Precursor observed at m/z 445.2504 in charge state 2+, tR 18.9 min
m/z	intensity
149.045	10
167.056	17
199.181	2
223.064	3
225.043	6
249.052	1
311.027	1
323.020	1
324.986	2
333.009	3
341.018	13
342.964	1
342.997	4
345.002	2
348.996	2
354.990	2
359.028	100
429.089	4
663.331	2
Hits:
- LLTADQTK: 60%
Precursor neutral mass: 888.486 Da
Fragment ions: 199.181 = a2, 663.331 = y6

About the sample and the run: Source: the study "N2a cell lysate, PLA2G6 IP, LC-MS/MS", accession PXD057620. The sample derives from Mus musculus. Recorded for this sample: strain: N2a; material: cell lysate; treatment: PLA2G6 antibody pull-down; medium: DMEM with 10% fetal bovine serum; extract: co-immunoprecipitation, in-gel trypsin digest. The proteins had been digested by trypsin. Fragmentation: HCD; instrument: Q Exactive.